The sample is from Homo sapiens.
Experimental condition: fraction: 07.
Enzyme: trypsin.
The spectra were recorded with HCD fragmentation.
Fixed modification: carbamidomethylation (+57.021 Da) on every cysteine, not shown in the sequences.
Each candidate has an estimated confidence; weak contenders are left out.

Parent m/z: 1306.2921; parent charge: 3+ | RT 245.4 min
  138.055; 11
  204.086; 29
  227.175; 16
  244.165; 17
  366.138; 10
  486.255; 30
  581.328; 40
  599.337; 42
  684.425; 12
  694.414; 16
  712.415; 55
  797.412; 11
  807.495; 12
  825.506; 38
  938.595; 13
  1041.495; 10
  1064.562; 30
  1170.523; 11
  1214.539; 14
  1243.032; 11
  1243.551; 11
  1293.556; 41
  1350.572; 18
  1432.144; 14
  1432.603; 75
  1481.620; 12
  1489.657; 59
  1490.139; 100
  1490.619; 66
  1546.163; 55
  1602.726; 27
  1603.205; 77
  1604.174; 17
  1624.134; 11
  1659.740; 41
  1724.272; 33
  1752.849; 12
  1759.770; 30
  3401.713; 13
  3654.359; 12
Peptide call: LLTAAELLLDYDTGSEEAEEGAESSQ(deam)EPVAHTVSEPK 80% / LLTAAELLLDYDTGSEEAEEGAESSQEPVAHTVSEPK as its M+1 isotope 10%
The extra dalton could be deamidation or an isotope peak.
From protein: SAM and SH3 domain-containing protein 3 (SASH3, O75995)
Taxon: Homo sapiens
Neutral mass: 3915.854 Da
Fragment ions (first sequence):
244.165,y(2)
797.412,y(7)
1064.562,y(10)
1214.539,y(23)²⁺
1243.032,y(24)²⁺
1293.556,y(25)²⁺
1432.603,y(27)²⁺
1490.139,y(28)²⁺
1603.205,y(30)²⁺
1659.740,y(31)²⁺
1724.272,y(32)²⁺
1759.770,y(33)²⁺
227.175,b(2)
599.337,b(6)
712.415,b(7)
825.506,b(8)
938.595,b(9)
1481.620,y(28)-NH3²⁺
581.328,b(6)-H2O
694.414,b(7)-H2O
807.495,b(8)-H2O
684.425,a(7)